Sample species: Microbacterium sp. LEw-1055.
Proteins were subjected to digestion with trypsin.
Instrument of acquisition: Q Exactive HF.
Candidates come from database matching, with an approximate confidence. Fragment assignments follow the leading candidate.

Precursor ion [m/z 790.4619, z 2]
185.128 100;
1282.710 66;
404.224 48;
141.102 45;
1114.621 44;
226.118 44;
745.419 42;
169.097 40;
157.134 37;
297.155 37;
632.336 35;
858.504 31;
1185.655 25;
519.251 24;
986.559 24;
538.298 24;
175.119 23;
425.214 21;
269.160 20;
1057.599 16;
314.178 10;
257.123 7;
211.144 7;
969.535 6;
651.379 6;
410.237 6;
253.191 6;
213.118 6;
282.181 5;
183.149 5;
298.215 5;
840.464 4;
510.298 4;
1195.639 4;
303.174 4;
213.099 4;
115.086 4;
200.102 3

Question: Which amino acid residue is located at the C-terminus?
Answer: R, that is, arginine.

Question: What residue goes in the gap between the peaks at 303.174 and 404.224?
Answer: Between the peaks lies a gap of 101.050, matching threonine (T), for which the residue mass is 101.048.

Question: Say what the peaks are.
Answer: 175.12 -> y1 +R, 303.17 -> y2 +Q, 404.22 -> y3 +T, 519.25 -> y4 +D, 632.34 -> y5 +I, 745.42 -> y6 +I, 858.50 -> y7 +L, 986.56 -> y8 +Q, 1057.60 -> y9 +A, 1114.62 -> y10 +G, 1185.66 -> y11 +A, 1282.71 -> y12 +P, 185.13 -> b2 +IA, 298.22 -> b3 +L, 969.54 -> y8-NH3, 157.13 -> a2, 141.10 -> internal PA-CO, 169.10 -> internal PA, 183.15 -> internal LP-CO, 200.10 -> internal AQ, 211.14 -> internal LP, 226.12 -> internal PAG, 257.12 -> internal GAQ, 282.18 -> internal ALP, 297.16 -> internal PAGA, 425.21 -> internal PAGAQ, 538.30 -> internal PAGAQL

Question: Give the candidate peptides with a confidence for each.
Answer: IALPAGAQLIIDTQR (99%)

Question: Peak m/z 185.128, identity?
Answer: mz=185.128; ion=b2; description=the first 2 residues (IA), charge 1+

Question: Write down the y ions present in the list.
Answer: y1, y2, y3, y4, y5, y6, y7, y8, y9, y10, y11 and y12.

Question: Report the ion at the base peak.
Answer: The peak at m/z 185.128 comes from b2, that is, the first 2 residues (IA), charge 1+.

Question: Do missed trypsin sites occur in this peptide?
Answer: There are none.